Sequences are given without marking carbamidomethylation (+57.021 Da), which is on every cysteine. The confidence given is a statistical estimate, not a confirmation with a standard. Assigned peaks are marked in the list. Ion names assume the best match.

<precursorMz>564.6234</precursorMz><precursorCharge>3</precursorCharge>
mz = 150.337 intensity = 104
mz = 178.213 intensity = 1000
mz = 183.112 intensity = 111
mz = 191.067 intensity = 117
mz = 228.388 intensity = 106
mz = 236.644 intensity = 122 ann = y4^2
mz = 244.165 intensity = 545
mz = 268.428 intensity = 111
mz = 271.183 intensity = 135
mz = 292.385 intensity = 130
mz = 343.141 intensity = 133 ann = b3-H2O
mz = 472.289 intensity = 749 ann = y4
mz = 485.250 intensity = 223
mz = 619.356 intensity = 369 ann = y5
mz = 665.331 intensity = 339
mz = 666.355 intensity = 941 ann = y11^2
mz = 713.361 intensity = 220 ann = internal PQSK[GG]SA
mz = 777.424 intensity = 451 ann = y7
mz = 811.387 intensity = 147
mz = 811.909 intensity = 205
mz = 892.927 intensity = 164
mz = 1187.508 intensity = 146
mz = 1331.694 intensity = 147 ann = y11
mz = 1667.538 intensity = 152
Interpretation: MTQPQSK[GG]SAFPLSR
Assignment confidence: 90%
Share of listed intensity explained: 46%; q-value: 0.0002; From protein: NF-kappa-B inhibitor-interacting Ras-like protein 2 (NKIRAS2, Q9NYR9); Residues: 168-181; Protein's organism: Homo sapiens; Measured neutral mass: 1690.848 Da

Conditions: The analysed material came from Homo sapiens. Experimental condition: strain: HEK293T; material: cells; extract: K-ε-GG ubiquitin remnant peptide enrichment. Proteins were subjected to digestion with trypsin. Fragment spectra were generated by HCD and measured on Orbitrap Fusion Lumos.